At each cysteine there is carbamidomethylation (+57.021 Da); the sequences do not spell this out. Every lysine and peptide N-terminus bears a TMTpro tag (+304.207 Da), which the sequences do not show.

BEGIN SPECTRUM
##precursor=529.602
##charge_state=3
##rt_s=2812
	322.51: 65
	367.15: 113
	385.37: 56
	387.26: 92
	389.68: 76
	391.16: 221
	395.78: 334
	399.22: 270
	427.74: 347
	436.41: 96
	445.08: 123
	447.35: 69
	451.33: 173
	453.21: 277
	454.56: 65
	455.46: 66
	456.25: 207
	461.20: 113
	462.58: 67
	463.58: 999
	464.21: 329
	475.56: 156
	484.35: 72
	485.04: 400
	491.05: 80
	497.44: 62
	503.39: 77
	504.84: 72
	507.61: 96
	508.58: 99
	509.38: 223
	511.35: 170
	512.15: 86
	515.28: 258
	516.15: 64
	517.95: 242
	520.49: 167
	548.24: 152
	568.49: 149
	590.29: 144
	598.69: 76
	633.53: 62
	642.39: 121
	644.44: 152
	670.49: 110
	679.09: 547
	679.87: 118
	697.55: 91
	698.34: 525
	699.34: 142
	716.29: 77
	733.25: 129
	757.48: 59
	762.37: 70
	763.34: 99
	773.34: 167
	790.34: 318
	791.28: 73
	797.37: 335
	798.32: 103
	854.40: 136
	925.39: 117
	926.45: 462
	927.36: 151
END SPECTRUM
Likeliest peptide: MFDVGGQR[Deamidated]SER [0.90]
Elemental formula: C60[13C]7H108N18[15N]2O22S; Calculated mass: 1585.7843 Da; Cleavages seen: 7 of 10; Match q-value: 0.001; Residues whose order the peaks leave open: M1-D3, E10-R11
Fragment ions: 391.16 y3 +SER | 548.24 y4 +R[Deamidated] | 733.25 y6 +GQ | 367.15 y6 2+ | 790.34 y7 +G | 395.78 y7 2+ | 698.34 b3 +MFD | 797.37 b4 +V | 854.40 b5 +G | 427.74 b5 2+ | 456.25 b6 2+ +G | 520.49 b7 2+ +Q | 598.69 b8 2+ +R[Deamidated] | 642.39 b9 2+ +S | 716.29 y6-NH3 | 773.34 y7-NH3 | 447.35 b6-H2O 2+ | 511.35 b7-H2O 2+ | 699.34 b3 iso1 | 791.28 y7 iso1 | 798.32 b4 iso1

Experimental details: The sample comes from Homo sapiens. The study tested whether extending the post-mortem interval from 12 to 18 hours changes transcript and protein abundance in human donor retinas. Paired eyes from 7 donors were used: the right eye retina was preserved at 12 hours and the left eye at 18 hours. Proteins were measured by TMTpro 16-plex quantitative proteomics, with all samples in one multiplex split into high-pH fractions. Retina punches were lysed in SDS/TEAB by bead beating and sonication, then S-Trap trypsin digested and TMTpro 16-plex labelled. The mixture was split into 20 online high-pH fractions, then run on low-pH 140-min RP LC on an Orbitrap Eclipse with SPS-MS3. Conditions of this sample: material: retina (macular punch inferior to fovea); mixed in multiplex: post-mortem interval 12 h and 18 h, 7 donors; fraction: high pH fraction 22% acetonitrile. Protein cleavage by trypsin. How were the spectra acquired? On Orbitrap Eclipse, using CID. Fragments were measured at unit resolution, so match them within 0.5 m/z.